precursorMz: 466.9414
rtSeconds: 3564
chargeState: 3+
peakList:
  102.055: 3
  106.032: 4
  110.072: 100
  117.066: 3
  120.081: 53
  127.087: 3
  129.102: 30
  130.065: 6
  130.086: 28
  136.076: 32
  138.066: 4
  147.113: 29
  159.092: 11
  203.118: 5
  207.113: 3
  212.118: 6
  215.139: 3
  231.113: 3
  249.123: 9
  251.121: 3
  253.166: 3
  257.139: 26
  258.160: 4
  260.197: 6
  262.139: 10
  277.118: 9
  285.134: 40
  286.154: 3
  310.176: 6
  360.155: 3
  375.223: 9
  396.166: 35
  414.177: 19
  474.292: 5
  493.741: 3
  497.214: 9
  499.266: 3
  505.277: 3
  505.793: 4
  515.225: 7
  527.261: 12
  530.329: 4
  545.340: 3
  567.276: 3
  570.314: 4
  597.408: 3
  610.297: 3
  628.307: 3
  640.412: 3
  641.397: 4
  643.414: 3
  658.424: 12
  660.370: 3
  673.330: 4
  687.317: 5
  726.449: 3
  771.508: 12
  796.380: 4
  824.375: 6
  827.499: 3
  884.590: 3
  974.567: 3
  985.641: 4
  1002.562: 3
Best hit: HFETLLLRELK
Confidence: 99%
Mods: none | Theoretical neutral mass: 1397.8031 Da | Mass error: -0.5 ppm | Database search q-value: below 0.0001
Ion assignments: Imm-H at 110.072, Imm-F at 120.081, b(2) at 285.134, b(3)-H2O at 396.166, y(1)-H2O at 129.102, y(1) at 147.113, y(1)-NH3 at 130.086, a(2) at 257.139, b(3) at 414.177, y(6) at 771.508, y(5) at 658.424, int FE-CO at 249.123, int FE at 277.118, b(4)-H2O at 497.214, b(4) at 515.225, y(2) at 260.197, y(8) at 985.641, y(5)-NH3 at 641.397, b(9)++ at 570.314, b(8)++ at 505.793, b(5) at 628.307, y(4) at 545.340, int TL at 215.139, y(7) at 884.590, Imm-E at 102.055, y(5)-H2O at 640.412, b(5)-H2O at 610.297

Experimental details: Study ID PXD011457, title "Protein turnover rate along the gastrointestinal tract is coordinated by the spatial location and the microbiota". The sample was obtained from Mus musculus. The sample: fraction: SAX fraction pH 3. Peptides were generated by digestion with trypsin. Fragmented using HCD.